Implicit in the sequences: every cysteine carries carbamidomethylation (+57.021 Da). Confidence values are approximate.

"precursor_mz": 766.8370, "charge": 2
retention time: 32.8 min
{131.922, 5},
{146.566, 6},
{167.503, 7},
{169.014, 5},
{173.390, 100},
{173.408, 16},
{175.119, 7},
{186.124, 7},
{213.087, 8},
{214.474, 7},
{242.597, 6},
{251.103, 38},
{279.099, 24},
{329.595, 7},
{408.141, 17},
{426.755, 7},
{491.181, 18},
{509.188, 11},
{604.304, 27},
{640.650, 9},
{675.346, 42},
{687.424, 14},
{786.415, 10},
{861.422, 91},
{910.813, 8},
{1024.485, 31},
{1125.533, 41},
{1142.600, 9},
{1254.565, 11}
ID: DYETYWATQAER
Posterior probability: 0.99
Other candidates: none close
Theoretical neutral mass: 1531.6579 Da
Precursor error: +1.0 ppm
Matched intensity: 61%
Precursor neutral mass: 1531.659 Da
Peak annotations:
175.119  y1
251.103  a2
279.099  b2
408.141  b3
491.181  b4-H2O
509.188  b4
604.304  y5
675.346  y6
861.422  y7
1024.485  y8
1125.533  y9
1254.565  y10

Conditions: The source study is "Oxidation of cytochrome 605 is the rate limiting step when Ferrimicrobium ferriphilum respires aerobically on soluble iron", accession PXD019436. Source organism: Ferrimicrobium acidiphilum DSM 19497. Experimental condition: run type: fraction series; strain: DSM 19497; material: cells; fraction: basic reverse phase fraction 06. Cleavage enzyme: trypsin. Measured on Orbitrap Fusion (HCD).